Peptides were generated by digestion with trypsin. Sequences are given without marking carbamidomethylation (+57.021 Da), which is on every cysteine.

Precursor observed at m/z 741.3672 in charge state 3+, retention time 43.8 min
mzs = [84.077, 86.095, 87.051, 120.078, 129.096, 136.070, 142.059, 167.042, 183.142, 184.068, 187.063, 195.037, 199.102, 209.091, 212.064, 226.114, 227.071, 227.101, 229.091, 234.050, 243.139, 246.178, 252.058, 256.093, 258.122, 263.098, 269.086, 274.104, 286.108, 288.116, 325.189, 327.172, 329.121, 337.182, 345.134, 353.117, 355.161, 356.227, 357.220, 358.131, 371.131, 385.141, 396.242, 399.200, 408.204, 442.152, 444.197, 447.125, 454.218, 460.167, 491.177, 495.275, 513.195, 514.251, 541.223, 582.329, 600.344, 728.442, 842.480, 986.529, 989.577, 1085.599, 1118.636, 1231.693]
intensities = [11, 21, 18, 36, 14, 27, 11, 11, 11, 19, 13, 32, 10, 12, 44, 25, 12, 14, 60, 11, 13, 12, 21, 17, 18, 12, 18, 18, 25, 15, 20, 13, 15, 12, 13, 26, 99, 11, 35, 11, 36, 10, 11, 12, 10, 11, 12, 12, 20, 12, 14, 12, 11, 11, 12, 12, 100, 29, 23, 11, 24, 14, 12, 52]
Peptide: NNGFDGTDAVLEFNKPEQVK, 0.90
Chemical formula: C97H148N26O34 | Precursor error: +6.6 ppm | Matched intensity: 56% | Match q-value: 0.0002 | Order taken from the database: F4-V10, P16-Q18, V19-K20
Interpreted peaks:
86.095	immonium L/I
120.078	immonium F
209.091	int(PE-18)
212.064	b2-17
227.101	int(PE)
229.091	b2
243.139	y4-18^2
246.178	y2
256.093	int(DGT-18)
258.122	a3
269.086	b3-17
274.104	int(DGT)
286.108	b3
288.116	int(TDA)
355.161	int(PEQ)
356.227	y3-18
357.220	y3-17
495.275	y8^2
582.329	y5-18
600.344	y5
728.442	y6
842.480	y7
989.577	y8
1118.636	y9
1231.693	y10